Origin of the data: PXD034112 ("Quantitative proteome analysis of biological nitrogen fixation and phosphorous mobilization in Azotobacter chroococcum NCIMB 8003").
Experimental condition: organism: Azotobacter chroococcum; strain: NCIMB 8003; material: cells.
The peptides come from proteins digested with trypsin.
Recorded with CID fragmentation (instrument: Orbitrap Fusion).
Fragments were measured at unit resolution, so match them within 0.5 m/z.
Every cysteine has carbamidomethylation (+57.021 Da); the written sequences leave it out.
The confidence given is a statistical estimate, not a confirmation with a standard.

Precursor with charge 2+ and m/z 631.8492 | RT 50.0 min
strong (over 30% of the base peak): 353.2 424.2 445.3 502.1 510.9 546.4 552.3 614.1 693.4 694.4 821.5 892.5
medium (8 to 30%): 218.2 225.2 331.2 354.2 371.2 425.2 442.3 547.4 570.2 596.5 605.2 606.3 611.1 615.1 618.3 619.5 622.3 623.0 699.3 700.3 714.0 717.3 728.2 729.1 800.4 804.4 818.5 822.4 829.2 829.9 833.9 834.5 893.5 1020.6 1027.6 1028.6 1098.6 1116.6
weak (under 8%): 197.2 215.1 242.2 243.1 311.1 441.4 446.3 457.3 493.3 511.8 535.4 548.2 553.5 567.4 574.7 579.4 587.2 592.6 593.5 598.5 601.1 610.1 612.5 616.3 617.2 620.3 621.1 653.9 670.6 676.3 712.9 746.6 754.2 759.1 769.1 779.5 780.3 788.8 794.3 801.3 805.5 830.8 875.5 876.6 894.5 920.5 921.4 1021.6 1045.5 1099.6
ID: ELQAQFTNLAK
P(correct): 99%
PTMs: none; Chemical formula: C56H91N15O18; Theoretical neutral mass: 1261.6667 Da; Intensity explained: 63%
Fragment ions: 693.4: y6, 353.2: b3-H2O, 892.5: y8, 821.5: y7, 546.4: y5, 510.9: y9++, 424.2: b4-H2O, 694.4: y6 isotope, 552.3: b5-H2O, 445.3: y4, 699.3: b6-H2O, 893.5: y8 isotope, 822.4: y7 isotope, 1027.6: b9-H2O, 623.0: parent-H2O++, 570.2: b5, 1020.6: y9, 717.3: b6, 547.4: y5 isotope, 1098.6: b10-H2O, 800.4: b7-H2O, 700.3: b6-H2O isotope, 371.2: b3, 442.3: b4, 218.2: y2, 225.2: b2-H2O, 1116.6: b10 or y10-NH3, 331.2: y3, 818.5: b7, 553.5: b5-H2O isotope, 1021.6: y9 isotope, 875.5: y8-NH3, 1045.5: b9, 215.1: a2, 446.3: y4 isotope